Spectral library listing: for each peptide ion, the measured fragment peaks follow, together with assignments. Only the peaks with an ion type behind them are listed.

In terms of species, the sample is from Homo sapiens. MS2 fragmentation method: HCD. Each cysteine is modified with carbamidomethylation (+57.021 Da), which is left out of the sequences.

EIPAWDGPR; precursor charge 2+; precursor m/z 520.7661
399.701 | 100 "y7++"
798.395 | 86 "y7"
215.141 | 73 "a2"
630.304 | 63 "y5"
329.196 | 58 "y3"
701.342 | 42 "y6"
169.099 | 26 "int. PA"
141.103 | 23 "int. PA-CO"
444.223 | 17 "y4"
159.093 | 9 "W immonium"
243.136 | 8 "b2"
470.206 | 8 "int. PAWD"
175.121 | 6 "y1"
355.179 | 5 "int. PAW"
225.125 | 4 "b2-H2O"
272.175 | 4 "y2"
312.170 | 3 "y3-NH3"
Assignment confidence: 0.99

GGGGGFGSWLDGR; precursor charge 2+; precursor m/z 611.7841
790.384 | 100 "y7"
232.140 | 37 "y2"
733.363 | 25 "y6"
937.452 | 24 "y8"
646.331 | 22 "y5"
405.188 | 22 "a6"
994.471 | 17 "y9"
347.167 | 17 "y3"
460.254 | 17 "y4"
120.081 | 16 "F immonium"
415.172 | 13 "b6-H2O"
286.114 | 13 "b5"
331.140 | 9 "int. GSW"
602.777 | 8 "prec-H2O++"
172.072 | 7 "b3"
229.093 | 7 "b4"
274.118 | 7 "int. SW"
472.196 | 6 "b7-H2O"
201.098 | 5 "a4"
433.183 | 5 "b6"
559.225 | 5 "b8-H2O"
1051.495 | 5 "y10"
Assignment confidence: 0.99